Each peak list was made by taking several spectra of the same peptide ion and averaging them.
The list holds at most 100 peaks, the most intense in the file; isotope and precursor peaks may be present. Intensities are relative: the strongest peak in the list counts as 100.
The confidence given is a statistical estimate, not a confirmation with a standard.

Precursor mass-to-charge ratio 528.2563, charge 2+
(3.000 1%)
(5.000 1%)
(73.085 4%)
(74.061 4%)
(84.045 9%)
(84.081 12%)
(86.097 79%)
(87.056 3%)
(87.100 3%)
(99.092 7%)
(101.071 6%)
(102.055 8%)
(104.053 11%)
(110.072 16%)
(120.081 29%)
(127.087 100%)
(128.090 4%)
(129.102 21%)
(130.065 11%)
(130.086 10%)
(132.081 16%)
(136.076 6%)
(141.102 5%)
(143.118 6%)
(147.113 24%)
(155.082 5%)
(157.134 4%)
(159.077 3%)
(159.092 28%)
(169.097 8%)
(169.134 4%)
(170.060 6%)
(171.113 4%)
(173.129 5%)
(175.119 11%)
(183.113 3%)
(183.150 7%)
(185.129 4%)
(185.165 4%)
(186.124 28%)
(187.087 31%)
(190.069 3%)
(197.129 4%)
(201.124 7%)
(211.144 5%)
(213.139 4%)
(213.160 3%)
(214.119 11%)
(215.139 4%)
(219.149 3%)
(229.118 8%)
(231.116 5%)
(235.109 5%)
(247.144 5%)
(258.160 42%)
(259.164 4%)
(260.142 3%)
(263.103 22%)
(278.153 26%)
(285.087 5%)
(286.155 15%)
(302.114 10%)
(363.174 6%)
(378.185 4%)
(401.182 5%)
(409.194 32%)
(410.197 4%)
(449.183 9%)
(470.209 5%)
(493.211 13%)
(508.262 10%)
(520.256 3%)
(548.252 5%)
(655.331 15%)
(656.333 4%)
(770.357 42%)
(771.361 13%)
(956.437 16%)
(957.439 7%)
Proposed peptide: VWDFVMMK 0.99
Calculated monoisotopic mass: 1054.4980 Da
Share of listed intensity explained: 44%
Bond coverage: 7 of 7
Protein match: D-alanyl-D-alanine carboxypeptidase DacC (dacC, P08506)
Location: 383-390
Organism: Escherichia coli
Peak identities: 84.081 (K-NH3 immonium) | 104.053 (M immonium) | 120.081 (F immonium) | 129.102 (y1-H2O+) | 130.086 (y1-NH3+) | 147.113 (y1+) | 159.092 (W immonium) | 258.160 (a2+) | 259.164 (a2+ iso1) | 260.142 (y2-H2O+) | 278.153 (y2+) | 286.155 (b2+) | 378.185 (internal FVM) | 401.182 (b3+) | 409.194 (y3+) | 410.197 (y3+ iso1) | 449.183 (internal WDF) | 470.209 (y7-NH3++) | 493.211 (internal DFVM) | 508.262 (y4+) | 520.256 (a4+) | 548.252 (b4+) | 655.331 (y5+) | 656.333 (y5+ iso1) | 770.357 (y6+) | 771.361 (y6+ iso1) | 956.437 (y7+) | 957.439 (y7+ iso1)

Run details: Source organism: Escherichia coli. Fragment ions were generated by HCD.